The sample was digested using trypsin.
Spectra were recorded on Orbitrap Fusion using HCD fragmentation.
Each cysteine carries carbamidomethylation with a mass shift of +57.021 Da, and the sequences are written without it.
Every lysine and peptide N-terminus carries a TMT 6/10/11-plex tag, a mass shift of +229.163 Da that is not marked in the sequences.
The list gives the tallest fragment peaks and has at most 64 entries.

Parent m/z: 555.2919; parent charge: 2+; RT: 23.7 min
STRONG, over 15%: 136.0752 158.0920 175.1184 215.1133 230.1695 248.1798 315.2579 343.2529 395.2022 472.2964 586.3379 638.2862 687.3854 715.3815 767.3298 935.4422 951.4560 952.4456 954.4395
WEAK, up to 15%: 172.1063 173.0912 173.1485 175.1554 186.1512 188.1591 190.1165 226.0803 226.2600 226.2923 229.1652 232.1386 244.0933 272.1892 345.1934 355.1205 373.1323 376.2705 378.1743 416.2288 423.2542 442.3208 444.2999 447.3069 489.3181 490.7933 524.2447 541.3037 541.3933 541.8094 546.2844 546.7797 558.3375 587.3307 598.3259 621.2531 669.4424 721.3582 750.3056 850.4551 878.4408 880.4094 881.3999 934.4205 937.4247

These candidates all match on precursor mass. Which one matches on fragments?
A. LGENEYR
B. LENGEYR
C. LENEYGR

LENEYGR (C).

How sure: 99%
Identified fragments:
immonium Y 136.0752
y1-NH3 158.0920
y1 175.1184
y2-NH3 215.1133
EN-H2O internal 226.0803
cleaved tag 230.1695
y2 232.1386
EN internal 244.0933
a1 315.2579
b1 343.2529
ENE-H2O internal 355.1205
ENE internal 373.1323
y3-NH3 378.1743
y3 395.2022
a2 444.2999
b2 472.2964
y4 524.2447
precursor-H2O++ 546.2844
precursor-NH3++ 546.7797
a3 558.3375
b3 586.3379
y5 638.2862
a4 687.3854
b4 715.3815
y6-NH3 750.3056
y6 767.3298
b5 878.4408